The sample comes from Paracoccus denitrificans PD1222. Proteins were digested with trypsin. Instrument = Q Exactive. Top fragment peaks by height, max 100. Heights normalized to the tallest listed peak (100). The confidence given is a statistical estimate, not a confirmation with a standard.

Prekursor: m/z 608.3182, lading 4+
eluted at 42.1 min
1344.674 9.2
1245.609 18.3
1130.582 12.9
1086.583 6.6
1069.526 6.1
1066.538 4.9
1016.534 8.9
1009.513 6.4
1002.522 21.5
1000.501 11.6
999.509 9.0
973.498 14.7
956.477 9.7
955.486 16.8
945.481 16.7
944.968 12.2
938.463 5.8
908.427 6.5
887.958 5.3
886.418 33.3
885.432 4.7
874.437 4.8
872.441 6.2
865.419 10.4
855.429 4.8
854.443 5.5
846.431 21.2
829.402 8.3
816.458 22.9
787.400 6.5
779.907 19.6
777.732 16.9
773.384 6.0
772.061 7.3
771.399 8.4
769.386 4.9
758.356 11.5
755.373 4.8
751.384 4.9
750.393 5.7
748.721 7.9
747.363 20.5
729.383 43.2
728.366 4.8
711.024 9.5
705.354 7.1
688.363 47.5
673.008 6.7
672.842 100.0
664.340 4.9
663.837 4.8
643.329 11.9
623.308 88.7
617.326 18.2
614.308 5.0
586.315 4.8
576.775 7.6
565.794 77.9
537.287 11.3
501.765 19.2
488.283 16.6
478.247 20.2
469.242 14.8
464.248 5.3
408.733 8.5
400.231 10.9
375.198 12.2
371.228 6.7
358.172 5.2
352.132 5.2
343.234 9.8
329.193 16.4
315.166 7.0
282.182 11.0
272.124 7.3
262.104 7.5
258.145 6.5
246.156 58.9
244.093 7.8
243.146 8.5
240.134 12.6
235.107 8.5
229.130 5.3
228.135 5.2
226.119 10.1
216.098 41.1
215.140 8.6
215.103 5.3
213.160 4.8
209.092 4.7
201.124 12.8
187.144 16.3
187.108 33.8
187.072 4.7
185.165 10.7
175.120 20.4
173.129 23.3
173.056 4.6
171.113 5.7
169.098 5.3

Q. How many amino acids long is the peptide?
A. Number of residues: 23.

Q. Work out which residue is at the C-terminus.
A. Arginine (R)

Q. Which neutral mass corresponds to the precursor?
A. 2429.244 Da, where the mass equals 4 times (m/z − 1.00728).

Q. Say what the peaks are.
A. 175.120 -> y1 +R, 246.156 -> y2 +A, 375.198 -> y3 +E, 488.283 -> y4 +I, 617.326 -> y5 +E, 688.363 -> y6 +A, 816.458 -> y7 +K, 408.733 -> y7²⁺, 1002.522 -> y9 +GE, 501.765 -> y9²⁺, 537.287 -> y10²⁺ +A, 1130.582 -> y11 +G, 565.794 -> y11²⁺, 1245.609 -> y12 +D, 623.308 -> y12²⁺, 1344.674 -> y13 +V, 672.842 -> y13²⁺, 729.383 -> y14²⁺ +I, 779.907 -> y15²⁺ +T, 944.968 -> y18²⁺ +DNT, 673.008 -> y19³⁺ +K, 711.024 -> y20³⁺ +N, 748.721 -> y21³⁺ +I, 777.732 -> y22³⁺ +S, 187.108 -> b2 +VS, 771.399 -> b7, 872.441 -> b8 +T, 973.498 -> b9 +T, 1086.583 -> b10 +I, 229.130 -> y2-NH3, 358.172 -> y3-NH3, 464.248 -> y8-H2O²⁺, 614.308 -> y12-H2O²⁺, 663.837 -> y13-H2O²⁺, 1000.501 -> y19-NH3²⁺, 169.098 -> b2-H2O, 282.182 -> b3-H2O, 854.443 -> b8-H2O, 855.429 -> b8-NH3, 955.486 -> b9-H2O, 956.477 -> b9-NH3, 478.247 -> b9-H2O²⁺, 173.056 -> internal-DG, 185.165 -> internal-IV-CO, 187.072 -> internal-GE, 187.144 -> internal-TI-CO, 213.160 -> internal-IV, 215.103 -> internal-VD, 215.140 -> internal-TI, 216.098 -> internal-NT, 228.135 -> internal-IN, 243.146 -> internal-NK, 244.093 -> internal-DGA, 272.124 -> internal-VDG, 315.166 -> internal-SIN, 664.340 -> y13-H2O²⁺ 13C

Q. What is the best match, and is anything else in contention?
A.
1. VSINKDNTTIVDGAGEKAEIEAR: 0.99
Further peaks fit a co-eluting peptide: VTGIVSVDAAER [z=2] - 201.124 -> b2, 258.145 -> b3, 371.228 -> b4, 747.363 -> y7, 846.431 -> y8, 1016.534 -> y10